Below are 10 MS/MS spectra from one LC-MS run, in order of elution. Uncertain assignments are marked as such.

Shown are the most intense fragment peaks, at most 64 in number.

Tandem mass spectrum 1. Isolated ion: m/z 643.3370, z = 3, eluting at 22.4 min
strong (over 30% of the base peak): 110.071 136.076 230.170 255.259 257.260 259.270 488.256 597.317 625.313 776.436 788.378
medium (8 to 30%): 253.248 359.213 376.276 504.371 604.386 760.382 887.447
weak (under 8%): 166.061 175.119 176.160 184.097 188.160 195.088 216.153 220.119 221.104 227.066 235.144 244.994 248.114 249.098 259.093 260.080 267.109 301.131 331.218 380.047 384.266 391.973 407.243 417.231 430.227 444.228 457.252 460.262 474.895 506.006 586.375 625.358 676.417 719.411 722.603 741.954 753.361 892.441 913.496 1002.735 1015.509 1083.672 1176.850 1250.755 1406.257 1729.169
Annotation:
y1+ 376.276
y2+ 604.386
y3+ 719.411
y4+ 776.436
y5+ 913.496
y5++ 457.252
b1+ 359.213
b2+ 488.256
b3+ 625.313
b4+ 788.378
b5+ 887.447
b5++ 444.228
b6+ 1015.509
y2-H2O+ 586.375
a1+ 331.218
a2+ 460.262
a3+ 597.317
a4+ 760.382
int(HG) 195.088
int(EH-H2O) 249.098
int(EH) 267.109
int(HY) 301.131
imm H 110.071
imm Y 136.076
intact tag 230.170
Possible peptides:
#1 (+229.16)-EEHYVQHGDK(+100.02)K(+229.16) (very likely, 90%)
Modifications: a TMT 6/10/11-plex tag on the N-terminus, succinylation on K10 and a TMT 6/10/11-plex tag on K11; Monoisotopic mass: 1926.9841 Da; Bonds covered: 10 of 10; Source protein: Dehydrin (KIW84_011009, A0A9D4YMF5)

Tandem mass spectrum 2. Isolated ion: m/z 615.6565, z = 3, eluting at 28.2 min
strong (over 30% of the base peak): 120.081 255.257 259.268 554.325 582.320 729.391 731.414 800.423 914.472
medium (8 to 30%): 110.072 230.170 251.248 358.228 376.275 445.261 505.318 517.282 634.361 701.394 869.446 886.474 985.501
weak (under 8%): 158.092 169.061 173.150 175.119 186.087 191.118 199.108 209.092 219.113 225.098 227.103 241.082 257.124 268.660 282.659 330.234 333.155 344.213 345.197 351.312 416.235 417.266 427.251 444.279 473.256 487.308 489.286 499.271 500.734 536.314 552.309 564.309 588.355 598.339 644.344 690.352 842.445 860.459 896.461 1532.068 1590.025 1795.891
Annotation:
y1+ 376.275
y2+ 505.318
y3+ 634.361
y4+ 731.414
y5+ 860.459
b1+ 358.228
b2+ 445.261
b3+ 582.320
b4+ 729.391
b5+ 800.423
b6+ 914.472
b7+ 985.501
y2-H2O+ 487.308
y5-H2O+ 842.445
b2-H2O+ 427.251
b3-H2O+ 564.309
b3-H2O++ 282.659
b6-H2O+ 896.461
a1+ 330.234
a2+ 417.266
a3+ 554.325
a4+ 701.394
a6+ 886.474
int(AN-CO) 158.092
int(AN) 186.087
int(FA-CO) 191.118
int(EP-CO) 199.108
int(EP-H2O) 209.092
int(FA) 219.113
int(SH) 225.098
int(EP) 227.103
int(ANA) 257.124
int(FAN) 333.155
imm H 110.072
imm F 120.081
intact tag 230.170
Possible peptides:
#1 (+229.16)-QSHFANAEPEQ(+0.98)K(+229.16) (near certain, 99%)
Modifications: a TMT 6/10/11-plex tag on the N-terminus, deamidation on Q11 and a TMT 6/10/11-plex tag on K12; Monoisotopic mass: 1843.9470 Da; Bonds covered: 11 of 11; Source protein: Convicilin (cvc, Q9M3X6)

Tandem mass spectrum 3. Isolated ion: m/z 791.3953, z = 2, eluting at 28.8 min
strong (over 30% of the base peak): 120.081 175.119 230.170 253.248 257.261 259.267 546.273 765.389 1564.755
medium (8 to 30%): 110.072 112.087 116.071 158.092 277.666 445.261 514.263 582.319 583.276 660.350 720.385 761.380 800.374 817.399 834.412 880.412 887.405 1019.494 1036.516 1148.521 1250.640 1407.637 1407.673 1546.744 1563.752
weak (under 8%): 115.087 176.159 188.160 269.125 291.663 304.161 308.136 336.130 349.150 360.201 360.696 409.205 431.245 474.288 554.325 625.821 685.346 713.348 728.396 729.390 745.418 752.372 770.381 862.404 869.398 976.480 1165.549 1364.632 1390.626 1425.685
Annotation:
y1+ 175.119
y2+ 304.161
y6+ 765.389
y7+ 880.412
y8+ 1036.516
b2+ 431.245
b3+ 546.273
b5+ 817.399
b5++ 409.205
b8+ 1165.549
b8++ 583.276
b10+ 1407.673
y1-NH3+ 158.092
y4-NH3+ 514.263
y5-H2O+ 660.350
y7-H2O+ 862.404
y8-NH3+ 1019.494
b4-NH3+ 685.346
b5-NH3+ 800.374
b6-NH3+ 887.405
b8-NH3+ 1148.521
int(SFN) 349.150
imm R-NH3 112.087
imm F 120.081
intact tag 230.170
Possible peptides:
#1 (+229.16)-SNDRN(+0.98)SFNLER (near certain, 99%)
Modifications: a TMT 6/10/11-plex tag on the N-terminus and deamidation on N5; Monoisotopic mass: 1580.7746 Da; Bonds covered: 7 of 10

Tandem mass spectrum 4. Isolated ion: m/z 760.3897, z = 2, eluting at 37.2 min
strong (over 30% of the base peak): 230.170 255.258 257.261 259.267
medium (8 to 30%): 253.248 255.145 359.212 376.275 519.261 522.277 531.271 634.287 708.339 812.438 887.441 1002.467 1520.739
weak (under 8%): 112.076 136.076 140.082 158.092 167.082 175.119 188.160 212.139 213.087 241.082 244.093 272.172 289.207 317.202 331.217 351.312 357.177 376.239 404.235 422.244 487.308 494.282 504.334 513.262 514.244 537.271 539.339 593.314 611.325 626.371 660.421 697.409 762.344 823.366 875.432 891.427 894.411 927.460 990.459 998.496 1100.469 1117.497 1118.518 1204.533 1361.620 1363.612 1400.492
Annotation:
y1+ 376.275
y2+ 539.339
y3+ 626.371
y4+ 697.409
y5+ 812.438
y6+ 927.460
y7+ 998.496
b1+ 359.212
b2+ 522.277
b3+ 593.314
b4+ 708.339
b5+ 823.366
b6+ 894.411
a1+ 331.217
a2+ 494.282
imm Y 136.076
intact tag 230.170
Possible peptides:
#1 (+229.16)-EYAN(+0.98)DASYK(+229.16) (near certain, 99%)
Modifications: a TMT 6/10/11-plex tag on the N-terminus, deamidation on N4 and a TMT 6/10/11-plex tag on K9; Monoisotopic mass: 1518.7608 Da; Bonds covered: 8 of 8; Source protein: Uncharacterized protein (KIW84_040763, A0A9D5AKI1)

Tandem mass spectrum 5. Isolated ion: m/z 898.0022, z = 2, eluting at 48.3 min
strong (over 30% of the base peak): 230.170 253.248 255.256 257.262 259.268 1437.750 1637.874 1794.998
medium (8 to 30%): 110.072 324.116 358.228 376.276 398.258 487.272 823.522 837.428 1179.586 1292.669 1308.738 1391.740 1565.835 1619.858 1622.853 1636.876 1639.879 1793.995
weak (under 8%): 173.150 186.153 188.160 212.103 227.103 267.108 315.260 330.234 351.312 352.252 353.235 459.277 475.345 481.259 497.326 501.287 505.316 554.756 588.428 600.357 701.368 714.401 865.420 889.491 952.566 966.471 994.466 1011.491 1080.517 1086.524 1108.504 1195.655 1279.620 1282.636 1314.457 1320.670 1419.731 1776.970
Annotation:
y1+ 376.276
y2+ 475.345
y3+ 588.428
y6+ 952.566
y8+ 1195.655
y9+ 1308.738
b1+ 358.228
b2+ 487.272
b3+ 600.357
b4+ 714.401
b6+ 994.466
b7+ 1108.504
b9+ 1320.670
b10+ 1419.731
a1+ 330.234
a2+ 459.277
a6+ 966.471
a7+ 1080.517
a9+ 1292.669
a10+ 1391.740
parent-NH3++ 889.491
parent+ 1794.998
intact tag 230.170
Possible peptides:
#1 (+229.16)-QEINEENVIVK(+229.16) with a sodium ion in place of a proton (+21.982 Da) (unlocalised) (very likely, 90%)

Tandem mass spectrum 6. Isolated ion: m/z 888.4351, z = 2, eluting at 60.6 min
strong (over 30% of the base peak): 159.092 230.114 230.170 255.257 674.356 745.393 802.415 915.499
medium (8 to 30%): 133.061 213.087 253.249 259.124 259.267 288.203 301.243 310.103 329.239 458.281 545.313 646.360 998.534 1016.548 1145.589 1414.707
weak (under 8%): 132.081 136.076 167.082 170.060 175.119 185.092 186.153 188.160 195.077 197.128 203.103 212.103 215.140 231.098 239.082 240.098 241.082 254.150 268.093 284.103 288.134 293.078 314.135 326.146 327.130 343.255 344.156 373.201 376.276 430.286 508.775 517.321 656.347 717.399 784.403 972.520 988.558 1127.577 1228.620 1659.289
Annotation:
y1+ 133.061
y2+ 230.114
y3+ 344.156
b1+ 329.239
b2+ 458.281
b3+ 545.313
b4+ 674.356
b5+ 745.393
b6+ 802.415
b7+ 915.499
b8+ 1016.548
b9+ 1145.589
y2-H2O+ 212.103
y2-NH3+ 213.087
y3-H2O+ 326.146
y3-NH3+ 327.130
b4-H2O+ 656.347
b6-H2O+ 784.403
b8-H2O+ 998.534
b9-H2O+ 1127.577
b10-H2O+ 1228.620
b11-H2O+ 1414.707
a1+ 301.243
a2+ 430.286
a3+ 517.321
a4+ 646.360
a5+ 717.399
a8+ 988.558
int(LT-H2O) 197.128
int(TE-CO) 203.103
int(LT) 215.140
int(TE) 231.098
int(TW) 288.134
imm W 159.092
intact tag 230.170
Possible peptides:
#1 (+229.16)-VESEAGLTETWNPN (near certain, 99%)
Modifications: a TMT 6/10/11-plex tag on the N-terminus; Monoisotopic mass: 1774.8576 Da; Bonds covered: 12 of 13

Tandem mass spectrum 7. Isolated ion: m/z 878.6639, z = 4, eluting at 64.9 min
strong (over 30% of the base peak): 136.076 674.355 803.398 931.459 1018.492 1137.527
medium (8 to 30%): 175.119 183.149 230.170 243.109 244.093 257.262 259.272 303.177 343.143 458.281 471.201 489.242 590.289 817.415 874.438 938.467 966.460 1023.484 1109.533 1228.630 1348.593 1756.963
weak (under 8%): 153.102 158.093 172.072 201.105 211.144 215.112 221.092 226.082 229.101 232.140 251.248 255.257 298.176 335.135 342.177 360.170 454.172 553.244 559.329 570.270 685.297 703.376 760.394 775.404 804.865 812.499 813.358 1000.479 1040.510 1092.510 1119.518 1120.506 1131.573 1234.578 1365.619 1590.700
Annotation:
y1+ 175.119
y2+ 232.140
y3+ 303.177
y5+ 489.242
y6+ 590.289
y7+ 703.376
y8+ 760.394
y9+ 817.415
y10+ 874.438
y11+ 931.459
y12+ 1018.492
y13+ 1131.573
y14+ 1228.630
b1+ 458.281
b2+ 559.329
b3+ 674.355
b4+ 803.398
b5+ 966.460
b6+ 1023.484
b7+ 1137.527
b8+ 1234.578
b9+ 1365.619
y1-NH3+ 158.093
y2-NH3+ 215.112
y12-H2O+ 1000.479
b7-H2O+ 1119.518
b7-NH3+ 1120.506
b9-NH3+ 1348.593
b11-NH3+ 1590.700
a4+ 775.404
a5+ 938.467
a7+ 1109.533
int(GN) 172.072
int(PI-CO) 183.149
int(PM-CO) 201.105
int(PI) 211.144
int(YG) 221.092
int(PM) 229.101
int(NQ) 243.109
int(DQ) 244.093
int(PIS) 298.176
int(YGN) 335.135
int(NQV) 342.177
int(NPM) 343.143
int(PMNQ) 471.201
int(PMNQV) 570.270
int(PMNQVD) 685.297
imm Y 136.076
intact tag 230.170
Possible peptides:
#1 (+229.16)-K(+100.02)TDEYGNPMNQVDQYGNPISGGGGLTGEAGR (very likely, 90%)
Modifications: a TMT 6/10/11-plex tag on the N-terminus and succinylation on K1; Monoisotopic mass: 3510.6160 Da; Bonds covered: 22 of 30; Source protein: Dehydrin DHN2 (DHN2, P28640)

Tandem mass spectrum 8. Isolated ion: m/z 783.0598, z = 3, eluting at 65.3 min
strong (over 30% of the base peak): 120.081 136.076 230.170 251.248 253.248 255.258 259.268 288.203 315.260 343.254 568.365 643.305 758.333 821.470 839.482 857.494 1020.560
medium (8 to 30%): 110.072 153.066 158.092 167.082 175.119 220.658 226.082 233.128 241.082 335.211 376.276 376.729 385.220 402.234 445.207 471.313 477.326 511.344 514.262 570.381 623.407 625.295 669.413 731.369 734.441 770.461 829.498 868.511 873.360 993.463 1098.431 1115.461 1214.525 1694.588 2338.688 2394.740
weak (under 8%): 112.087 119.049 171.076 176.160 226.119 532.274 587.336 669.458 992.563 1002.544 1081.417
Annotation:
y1+ 175.119
y2+ 288.203
y3+ 385.220
y4+ 514.262
y5+ 643.305
y6+ 758.333
y7+ 873.360
y9+ 1115.461
y10+ 1214.525
b1+ 343.254
b3+ 511.344
b4+ 568.365
b5+ 669.413
b6+ 770.461
b7+ 857.494
b8+ 1020.560
y1-NH3+ 158.092
y5-H2O+ 625.295
y9-NH3+ 1098.431
b7-H2O+ 839.482
b8-H2O+ 1002.544
a1+ 315.260
a7+ 829.498
a8+ 992.563
int(PAG) 226.119
imm R-NH3 112.087
imm Y 136.076
intact tag 230.170
Possible peptides:
#1 (+229.16)-IPAGTTSYLVNQDDEED(-18.01)LR (toss-up, 40%)
#2 (+229.16)-LPAGTTSYLVNQDDEED(-18.01)LR (toss-up, 40%)
#3 (+229.16)-IPAGTTSYLVNQDDE(-18.01)EDLR (long shot, 5%)

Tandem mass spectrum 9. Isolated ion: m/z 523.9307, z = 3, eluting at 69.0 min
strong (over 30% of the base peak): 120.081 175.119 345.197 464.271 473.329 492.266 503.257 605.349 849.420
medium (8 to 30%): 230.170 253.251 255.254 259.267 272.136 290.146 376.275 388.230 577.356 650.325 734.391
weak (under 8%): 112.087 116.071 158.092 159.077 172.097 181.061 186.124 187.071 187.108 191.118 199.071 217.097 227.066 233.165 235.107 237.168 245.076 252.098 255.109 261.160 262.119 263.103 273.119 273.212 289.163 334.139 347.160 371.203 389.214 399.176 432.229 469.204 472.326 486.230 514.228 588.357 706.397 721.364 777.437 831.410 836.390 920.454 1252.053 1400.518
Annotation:
y1+ 175.119
y2+ 289.163
y3+ 388.230
y4+ 503.257
y5+ 650.325
y6+ 721.364
y7+ 836.390
b1+ 345.197
b2+ 492.266
b3+ 605.349
b4+ 734.391
b5+ 849.420
b6+ 920.454
y1-NH3+ 158.092
y2-NH3+ 272.136
y3-NH3+ 371.203
y4-NH3+ 486.230
b5-H2O+ 831.410
a2+ 464.271
a3+ 577.356
a4+ 706.397
int(DA-CO) 159.077
int(DA) 187.071
int(ED-H2O) 227.066
int(FL-CO) 233.165
int(FN(+0.98)-CO) 235.107
int(ED) 245.076
int(FL) 261.160
int(FN(+0.98)) 263.103
int(DAF) 334.139
imm R-NH3 112.087
imm F 120.081
intact tag 230.170
Possible peptides:
#1 (+229.16)-DFLEDAFN(+0.98)VNR (likely, 65%)
#2 (+229.16)-DFLEDAFNVN(+0.98)R (long shot, 35%)

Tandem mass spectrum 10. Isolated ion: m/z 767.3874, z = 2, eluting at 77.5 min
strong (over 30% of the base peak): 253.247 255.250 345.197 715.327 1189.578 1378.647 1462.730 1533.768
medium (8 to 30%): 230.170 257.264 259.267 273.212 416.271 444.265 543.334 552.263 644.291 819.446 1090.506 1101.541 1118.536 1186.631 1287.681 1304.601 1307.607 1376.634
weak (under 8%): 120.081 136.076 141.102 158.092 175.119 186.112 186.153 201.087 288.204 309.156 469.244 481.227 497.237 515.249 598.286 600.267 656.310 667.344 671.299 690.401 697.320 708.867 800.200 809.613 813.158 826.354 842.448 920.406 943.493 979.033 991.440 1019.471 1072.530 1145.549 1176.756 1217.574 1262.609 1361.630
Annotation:
y5+ 552.263
y6+ 715.327
y8+ 991.440
y9+ 1090.506
y10+ 1189.578
b1+ 345.197
b2+ 444.265
b3+ 543.334
b4+ 690.401
b5+ 819.446
y6-H2O+ 697.320
y7-H2O+ 826.354
a2+ 416.271
parent+ 1533.768
imm F 120.081
imm Y 136.076
intact tag 230.170
Possible peptides:
#1 (+229.16)-DVVFEYPITEA with a sodium ion in place of a proton (+21.982 Da); the site is not settled (very likely, 90%)

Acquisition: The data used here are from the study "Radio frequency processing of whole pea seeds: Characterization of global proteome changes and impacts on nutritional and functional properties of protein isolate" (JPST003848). The biological source of the sample is Lathyrus oleraceus subsp. oleraceus. Proteins were digested with trypsin. Mass spectrometer used: Q Exactive.